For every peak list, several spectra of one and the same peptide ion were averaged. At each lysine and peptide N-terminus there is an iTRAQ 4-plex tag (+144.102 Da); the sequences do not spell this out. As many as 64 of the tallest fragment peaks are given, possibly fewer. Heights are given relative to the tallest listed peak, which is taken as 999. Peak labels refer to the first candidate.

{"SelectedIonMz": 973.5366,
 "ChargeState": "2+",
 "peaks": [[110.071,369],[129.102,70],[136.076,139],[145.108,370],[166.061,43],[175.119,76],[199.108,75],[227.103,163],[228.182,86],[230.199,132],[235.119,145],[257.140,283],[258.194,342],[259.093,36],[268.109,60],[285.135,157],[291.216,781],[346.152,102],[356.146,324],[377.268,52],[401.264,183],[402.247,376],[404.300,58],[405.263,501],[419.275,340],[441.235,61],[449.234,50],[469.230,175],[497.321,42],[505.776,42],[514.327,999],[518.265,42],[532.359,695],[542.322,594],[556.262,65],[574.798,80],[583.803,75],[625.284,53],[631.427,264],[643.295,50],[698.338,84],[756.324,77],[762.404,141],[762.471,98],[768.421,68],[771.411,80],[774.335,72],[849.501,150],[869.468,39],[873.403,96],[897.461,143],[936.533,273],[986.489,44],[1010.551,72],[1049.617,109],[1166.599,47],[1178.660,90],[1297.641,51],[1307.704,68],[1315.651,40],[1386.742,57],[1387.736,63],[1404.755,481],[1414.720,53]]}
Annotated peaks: y1 at 291.216, y2 at 419.275, y3 at 532.359, y4 at 631.427, y5 at 762.471, y6 at 849.501, y7 at 936.533, y8 at 1049.617, y9 at 1178.660, y10 at 1307.704, y11 at 1404.755, y12(2+) at 771.411, b1 at 258.194, b2 at 405.263, b3 at 542.322, b5 at 768.421, b6 at 897.461, b7 at 1010.551, b7(2+) at 505.776, b10 at 1315.651, b11 at 1414.720, y2-H2O at 401.264, y2-NH3 at 402.247, y11-H2O at 1386.742, y11-NH3 at 1387.736, y12-H2O(2+) at 762.404, b9-H2O at 1166.599, b9-H2O(2+) at 583.803, b10-H2O at 1297.641, a1 at 230.199, a2 at 377.268, a3 at 514.327, a6 at 869.468, int. PE-CO at 199.108, int. PE at 227.103, int. HP at 235.119, int. FH-CO at 257.140, int. EE at 259.093, int. FH at 285.135, int. PEE at 356.146, int. PEEI at 469.230, int. PEEIS at 556.262, int. PEEISS at 643.295, immonium H at 110.071, cleaved tag at 145.108
Best candidate: LFHPEEISSMVLQK
Confidence: 0.99
Modified residues: only the fixed ones
Chemical formula: C83[13C]6H144N20[15N]2O24S
Bonds covered: 13 of 13
Residues whose order the peaks leave open: none

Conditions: The sample comes from Plasmodium falciparum. Ion dissociation was performed by HCD.